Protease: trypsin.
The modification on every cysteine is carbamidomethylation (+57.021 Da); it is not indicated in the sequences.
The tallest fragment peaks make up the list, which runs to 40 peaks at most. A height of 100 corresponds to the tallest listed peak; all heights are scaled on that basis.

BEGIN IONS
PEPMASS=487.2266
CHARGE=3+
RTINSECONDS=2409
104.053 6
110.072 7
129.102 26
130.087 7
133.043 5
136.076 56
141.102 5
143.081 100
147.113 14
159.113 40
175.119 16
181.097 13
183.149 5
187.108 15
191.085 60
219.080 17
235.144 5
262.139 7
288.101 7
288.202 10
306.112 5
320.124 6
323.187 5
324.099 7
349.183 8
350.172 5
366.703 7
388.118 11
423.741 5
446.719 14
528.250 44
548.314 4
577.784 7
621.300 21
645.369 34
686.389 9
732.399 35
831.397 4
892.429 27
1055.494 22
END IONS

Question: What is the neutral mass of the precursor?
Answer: 1458.658 Da; that is (m/z − 1.00728) times 3.

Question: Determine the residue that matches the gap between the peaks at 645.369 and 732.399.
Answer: The separation is 87.030, consistent with serine (S) at residue mass 87.032.

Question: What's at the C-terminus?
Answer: Residue: arginine (R).

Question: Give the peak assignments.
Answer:
* 191.085 = a2
* 136.076 = Y immonium
* 528.250 = y9^2
* 159.113 = int SV-28
* 732.399 = y7
* 645.369 = y6
* 892.429 = y8
* 1055.494 = y9
* 621.300 = y11^2
* 219.080 = b2
* 175.119 = y1
* 187.108 = int SV
* 446.719 = y8^2
* 349.183 = y3
* 324.099 = int YC
* 288.101 = b3-18
* 577.784 = y10^2
* 366.703 = y7^2
* 104.053 = M immonium
* 350.172 = int SVY
* 133.043 = C(cam) immonium
* 323.187 = y6^2
* 306.112 = b3
* 548.314 = y5

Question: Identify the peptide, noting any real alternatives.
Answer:
#1 SMSVYCSPAKSSR, probability 0.99

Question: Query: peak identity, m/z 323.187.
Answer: Peak m/z 323.187 -> y6^2: the last 6 residues (PAKSSR), charge 2+.

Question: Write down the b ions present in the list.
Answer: b2 and b3.

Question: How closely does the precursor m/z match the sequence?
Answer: The calculated m/z equals 487.2271; accordingly, the error equals -1.1 ppm.

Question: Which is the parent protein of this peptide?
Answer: Sarcoplasmic/endoplasmic reticulum calcium ATPase 1 (Atp2a1, Q8R429), residues 493 to 505.